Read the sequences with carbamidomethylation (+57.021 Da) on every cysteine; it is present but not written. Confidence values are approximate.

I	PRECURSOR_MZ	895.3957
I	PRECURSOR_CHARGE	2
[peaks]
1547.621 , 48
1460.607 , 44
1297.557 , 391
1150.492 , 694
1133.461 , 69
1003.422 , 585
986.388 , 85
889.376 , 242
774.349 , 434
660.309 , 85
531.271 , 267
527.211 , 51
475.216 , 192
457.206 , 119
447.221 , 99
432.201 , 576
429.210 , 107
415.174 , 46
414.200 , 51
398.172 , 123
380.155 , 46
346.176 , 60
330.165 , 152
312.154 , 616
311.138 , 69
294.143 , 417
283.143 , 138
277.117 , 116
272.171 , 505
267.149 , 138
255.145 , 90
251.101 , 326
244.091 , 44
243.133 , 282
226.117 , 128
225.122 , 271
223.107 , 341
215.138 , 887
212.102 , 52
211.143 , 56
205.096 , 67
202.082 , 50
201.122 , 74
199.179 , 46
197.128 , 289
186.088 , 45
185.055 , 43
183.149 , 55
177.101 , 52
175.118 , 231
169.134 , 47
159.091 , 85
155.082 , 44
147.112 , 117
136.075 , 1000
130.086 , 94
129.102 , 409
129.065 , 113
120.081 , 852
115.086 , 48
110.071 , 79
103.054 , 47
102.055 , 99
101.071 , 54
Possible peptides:
1) EISYFFNDNEVCPR: 0.99
Mods: only the fixed ones
Monoisotopic mass: 1788.7777 Da
Matched intensity: 75%
Bonds covered: 12 of 13
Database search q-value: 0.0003
Interpreted peaks: a1 at 102.055 | immonium F at 120.081 | immonium Y at 136.075 | y1 at 175.118 | int IS at 201.122 | a2 at 215.138 | int SY-CO at 223.107 | b2-H2O at 225.122 | b2 at 243.133 | int NE at 244.091 | int SY at 251.101 | y2-NH3 at 255.145 | y2 at 272.171 | int YF-CO at 283.143 | int YF at 311.138 | b3-H2O at 312.154 | b3 at 330.165 | int SYF at 398.172 | y3-NH3 at 415.174 | y3 at 432.201 | b4-H2O at 475.216 | y4 at 531.271 | y5 at 660.309 | y6 at 774.349 | y7 at 889.376 | y8-NH3 at 986.388 | y8 at 1003.422 | y9-NH3 at 1133.461 | y9 at 1150.492 | y10 at 1297.557 | y11 at 1460.607

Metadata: The protease here was trypsin. The measurements were made on Q Exactive. The peak lists were processed by MaxQuant, which moves fragments of known charge to their 1+ m/z.